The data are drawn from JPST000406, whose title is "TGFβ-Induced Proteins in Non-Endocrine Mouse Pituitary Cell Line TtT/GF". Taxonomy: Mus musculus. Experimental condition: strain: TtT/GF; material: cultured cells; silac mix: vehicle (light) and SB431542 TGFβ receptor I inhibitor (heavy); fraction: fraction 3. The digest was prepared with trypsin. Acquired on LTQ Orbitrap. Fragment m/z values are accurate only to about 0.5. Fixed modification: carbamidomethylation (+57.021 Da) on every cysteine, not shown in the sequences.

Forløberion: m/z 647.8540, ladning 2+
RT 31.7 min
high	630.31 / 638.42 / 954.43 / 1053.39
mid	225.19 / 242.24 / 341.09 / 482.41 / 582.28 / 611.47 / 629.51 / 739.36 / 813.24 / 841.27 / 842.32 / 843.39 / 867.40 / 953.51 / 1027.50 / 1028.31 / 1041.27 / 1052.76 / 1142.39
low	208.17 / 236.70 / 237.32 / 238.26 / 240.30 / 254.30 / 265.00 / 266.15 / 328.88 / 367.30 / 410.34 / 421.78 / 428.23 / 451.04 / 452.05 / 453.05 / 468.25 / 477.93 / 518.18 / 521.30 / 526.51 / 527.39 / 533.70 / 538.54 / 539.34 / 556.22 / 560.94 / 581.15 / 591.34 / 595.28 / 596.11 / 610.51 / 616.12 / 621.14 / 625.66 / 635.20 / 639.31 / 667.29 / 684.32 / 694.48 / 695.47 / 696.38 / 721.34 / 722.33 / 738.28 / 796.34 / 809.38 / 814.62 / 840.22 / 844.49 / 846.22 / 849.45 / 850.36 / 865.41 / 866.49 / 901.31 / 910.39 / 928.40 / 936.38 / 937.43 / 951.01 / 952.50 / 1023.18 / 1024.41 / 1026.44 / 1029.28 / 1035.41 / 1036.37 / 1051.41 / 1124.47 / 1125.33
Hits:
1) LQVSQQEDITK(+6.02) (prob. 0.99)
Mass error: +4.8 ppm
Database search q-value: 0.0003
Precursor neutral mass: 1293.693 Da
Residues the ladder does not order: none
Peaks accounted for: 225.19: b2-NH3; 242.24: b2; 254.30: y2; 341.09: b3; 367.30: y3; 428.23: b4; 482.41: y4; 527.39: y9(2+); 556.22: b5; 591.34: y10(2+); 611.47: y5; 638.42: precursor-H2O(2+); 684.32: b6; 739.36: y6; 813.24: b7; 849.45: y7-H2O; 850.36: y7-NH3; 867.40: y7; 928.40: b8; 936.38: y8-H2O; 954.43: y8; 1035.41: y9-H2O; 1041.27: b9; 1053.39: y9; 1124.47: b10-H2O; 1125.33: b10-H2O M+1; 1142.39: b10